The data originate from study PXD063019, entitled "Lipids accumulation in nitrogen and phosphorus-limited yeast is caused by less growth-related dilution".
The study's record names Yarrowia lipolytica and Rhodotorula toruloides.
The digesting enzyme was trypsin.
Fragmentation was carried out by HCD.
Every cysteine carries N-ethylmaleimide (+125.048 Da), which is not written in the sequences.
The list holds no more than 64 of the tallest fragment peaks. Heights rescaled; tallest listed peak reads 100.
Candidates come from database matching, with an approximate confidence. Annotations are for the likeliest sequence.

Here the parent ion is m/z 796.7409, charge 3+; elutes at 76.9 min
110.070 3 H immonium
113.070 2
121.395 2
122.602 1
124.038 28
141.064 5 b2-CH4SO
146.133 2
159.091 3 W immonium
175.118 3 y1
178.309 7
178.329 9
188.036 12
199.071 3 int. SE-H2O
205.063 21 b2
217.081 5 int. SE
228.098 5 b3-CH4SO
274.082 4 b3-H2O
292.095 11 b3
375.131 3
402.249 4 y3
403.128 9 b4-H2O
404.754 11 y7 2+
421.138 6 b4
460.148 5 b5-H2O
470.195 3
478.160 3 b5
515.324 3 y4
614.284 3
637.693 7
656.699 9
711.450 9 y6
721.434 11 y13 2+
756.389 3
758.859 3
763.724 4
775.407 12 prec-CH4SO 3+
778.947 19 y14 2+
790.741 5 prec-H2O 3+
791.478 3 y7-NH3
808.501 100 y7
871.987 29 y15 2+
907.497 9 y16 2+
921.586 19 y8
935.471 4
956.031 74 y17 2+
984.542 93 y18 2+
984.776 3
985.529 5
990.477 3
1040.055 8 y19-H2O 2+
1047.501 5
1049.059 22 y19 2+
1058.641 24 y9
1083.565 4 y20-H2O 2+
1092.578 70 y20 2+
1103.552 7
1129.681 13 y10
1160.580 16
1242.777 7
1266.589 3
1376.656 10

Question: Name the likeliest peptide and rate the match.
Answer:
#1 GM[+15.9949]SEGPAWDAQLAHLPPVIVQR: 0.99

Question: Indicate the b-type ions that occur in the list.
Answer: b2, b3, b4 and b5.

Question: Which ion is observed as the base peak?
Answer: m/z 808.501 represents y7, namely the last 7 residues (PPVIVQR), charge 1+.